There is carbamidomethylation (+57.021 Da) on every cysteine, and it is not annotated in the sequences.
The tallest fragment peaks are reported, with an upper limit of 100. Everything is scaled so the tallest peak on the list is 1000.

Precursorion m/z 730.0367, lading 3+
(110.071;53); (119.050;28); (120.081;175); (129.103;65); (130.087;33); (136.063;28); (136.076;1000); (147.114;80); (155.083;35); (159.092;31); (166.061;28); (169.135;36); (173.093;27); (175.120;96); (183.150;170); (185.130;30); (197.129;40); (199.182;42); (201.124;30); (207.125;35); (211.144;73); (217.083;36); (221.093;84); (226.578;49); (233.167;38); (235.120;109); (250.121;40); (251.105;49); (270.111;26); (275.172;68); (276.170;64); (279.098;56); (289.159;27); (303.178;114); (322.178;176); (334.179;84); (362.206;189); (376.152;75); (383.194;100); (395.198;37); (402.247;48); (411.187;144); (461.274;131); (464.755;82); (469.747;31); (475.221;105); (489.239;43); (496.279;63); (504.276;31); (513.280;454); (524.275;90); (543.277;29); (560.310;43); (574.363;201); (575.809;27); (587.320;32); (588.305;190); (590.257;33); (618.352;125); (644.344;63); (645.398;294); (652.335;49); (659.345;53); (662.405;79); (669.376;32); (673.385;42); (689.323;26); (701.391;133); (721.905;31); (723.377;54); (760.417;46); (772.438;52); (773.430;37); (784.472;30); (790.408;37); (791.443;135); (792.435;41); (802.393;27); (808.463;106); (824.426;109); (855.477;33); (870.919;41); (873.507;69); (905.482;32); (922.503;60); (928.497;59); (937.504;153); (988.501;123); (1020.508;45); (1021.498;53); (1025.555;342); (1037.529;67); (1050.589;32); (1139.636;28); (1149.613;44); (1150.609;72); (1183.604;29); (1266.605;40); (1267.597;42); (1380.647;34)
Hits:
#1 LPYDVIATDYDNYALVSGAK: very strong
PTMs: none
Calculated mass: 2187.0736 Da
Mass error: +6.7 ppm
Bonds covered: 15 of 19
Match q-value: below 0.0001
Observed mass: 2187.088 Da
Order not shown by the fragments: L1-P2, Y3-D4, T8-D9, G18-A19
Matched peaks: y1-H2O (129.10); y1-NH3 (130.09); imm Y (136.08); y1 (147.11); y4-NH3^2+ (173.09); a2 (183.15); int IA (185.13); y2-NH3 (201.12); b2 (211.14); int TD (217.08); int YD-CO (251.11); y3 (275.17); int YD (279.10); y4 (362.21); int PYD (376.15); y5 (461.27); int PYDV (475.22); b4 (489.24); a5 (560.31); y6 (574.36); b5 (588.31); y7 (645.40); int PYDVIA (659.35); b6 (701.39); b7 (772.44); y8-NH3 (791.44); y8 (808.46); b8-H2O (855.48); y9-NH3 (905.48); y9 (922.50); b9 (988.50); y10-NH3 (1020.51); y10 (1037.53); b11 (1266.61); b12 (1380.65)

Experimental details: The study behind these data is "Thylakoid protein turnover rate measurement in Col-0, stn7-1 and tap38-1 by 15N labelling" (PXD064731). Sample species: Arabidopsis thaliana. Experimental condition: strain: Col-0; genotype: wild type; treatment: 15N metabolic labelling. Digestion protease: trypsin. For these measurements the instrument was Orbitrap Exploris 240 and fragmentation was done by HCD.